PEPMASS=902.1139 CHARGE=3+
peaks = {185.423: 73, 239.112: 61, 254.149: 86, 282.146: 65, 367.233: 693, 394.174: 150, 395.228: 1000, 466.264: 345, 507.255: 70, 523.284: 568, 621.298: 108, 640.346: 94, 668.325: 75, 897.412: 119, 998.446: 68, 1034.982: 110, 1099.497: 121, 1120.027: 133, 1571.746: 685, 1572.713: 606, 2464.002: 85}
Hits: {"[-17.0265]-QGILAGLSATTHPDFLTTFENLC[+57.0215]SK": "99%"}
Modifications: cyclisation to pyroglutamate on the N-terminus and carbamidomethylation on C23; Chemical formula: C120H186N30O39S; Calculated mass: 2703.3214 Da; Precursor error: -0.6 ppm; Bond coverage: 12 of 24; Neutral mass: 2703.320 Da; Stretches of unproven order: Q1-I3, S8-H12, P13-L16, F19-E20, C23-K25
Peak identities:
  395.228 b4
  367.233 a4
  1571.746 y13
  523.284 b6
  466.264 b5
  394.174 y3
  1120.027 y20^2
  1099.497 y9
  897.412 y7
  1034.982 y18^2
  621.298 y5
  254.149 a3
  507.255 y4
  998.446 y8
  282.146 b3
  239.112 int(TH)

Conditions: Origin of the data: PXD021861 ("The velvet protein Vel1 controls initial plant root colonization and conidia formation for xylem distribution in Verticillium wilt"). The biological source of the sample is Verticillium dahliae JR2. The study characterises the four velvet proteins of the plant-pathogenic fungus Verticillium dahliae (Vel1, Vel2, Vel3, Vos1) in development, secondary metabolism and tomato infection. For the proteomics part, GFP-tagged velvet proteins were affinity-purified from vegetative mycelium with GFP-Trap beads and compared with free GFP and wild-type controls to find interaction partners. Enzyme: trypsin. Spectra from Q Exactive HF. These are deconvoluted peaks, so an ion of higher charge, the precursor included, can appear at its 1+ m/z.